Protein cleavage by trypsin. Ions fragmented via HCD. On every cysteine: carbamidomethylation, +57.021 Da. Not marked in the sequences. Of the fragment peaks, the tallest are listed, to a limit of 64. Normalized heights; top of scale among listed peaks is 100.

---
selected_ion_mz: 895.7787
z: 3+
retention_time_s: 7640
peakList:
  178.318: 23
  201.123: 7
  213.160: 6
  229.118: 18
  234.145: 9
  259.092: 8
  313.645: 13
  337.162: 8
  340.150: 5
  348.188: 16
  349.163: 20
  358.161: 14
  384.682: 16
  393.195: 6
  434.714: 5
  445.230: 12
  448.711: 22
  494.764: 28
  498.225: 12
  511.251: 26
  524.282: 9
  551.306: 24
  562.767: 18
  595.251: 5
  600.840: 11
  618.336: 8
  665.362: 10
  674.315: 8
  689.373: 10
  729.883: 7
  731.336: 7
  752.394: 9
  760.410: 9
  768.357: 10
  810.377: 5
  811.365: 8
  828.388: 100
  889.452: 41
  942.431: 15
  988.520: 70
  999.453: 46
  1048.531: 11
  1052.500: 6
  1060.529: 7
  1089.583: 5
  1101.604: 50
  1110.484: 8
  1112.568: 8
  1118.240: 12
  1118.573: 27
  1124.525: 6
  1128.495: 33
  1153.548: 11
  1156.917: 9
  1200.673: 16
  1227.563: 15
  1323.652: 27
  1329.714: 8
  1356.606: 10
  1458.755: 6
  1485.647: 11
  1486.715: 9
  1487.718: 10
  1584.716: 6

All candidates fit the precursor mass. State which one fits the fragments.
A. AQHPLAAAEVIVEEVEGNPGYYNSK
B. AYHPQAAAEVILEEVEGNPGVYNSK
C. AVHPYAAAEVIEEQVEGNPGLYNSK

It's A: AQHPLAAAEVIVEEVEGNPGYYNSK.

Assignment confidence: high
Matched peaks:
828.388 → y_7
988.520 → b_10
1101.604 → b_11
999.453 → y_9
889.452 → b_9
1128.495 → y_10
494.764 → b_10(2+)
511.251 → y_4
551.306 → b_11(2+)
229.118 → internal EV
348.188 → y_3
1200.673 → b_12
1227.563 → y_11
942.431 → y_8
358.161 → internal VEE
445.230 → b_9(2+)
600.840 → b_12(2+)
1485.647 → y_13
689.373 → b_7
665.362 → b_13(2+)
1356.606 → y_12
760.410 → b_8
234.145 → y_2
337.162 → b_3
1329.714 → b_13
259.092 → internal EE
618.336 → b_6
811.365 → y_7-NH3
674.315 → y_5
1110.484 → y_10-H2O
731.336 → y_6
729.883 → b_14(2+)
201.123 → internal EV-CO
1458.755 → b_14
213.160 → internal VI
1584.716 → y_14
340.150 → internal VEE-H2O
595.251 → internal PGYYN
810.377 → y_7-H2O
Probably mixed in: M(ox)RGHQAAQLDPLGLWQRPAPADLSINHYGLTNADLDTTFR/5 at m/z 896.05, with b_4 498.225, y_4 524.282, y_6 752.394, b_7 768.357, y_9 1052.500, b_10 1124.525, y_10 1153.548, y_12 1323.652, y_13 1486.715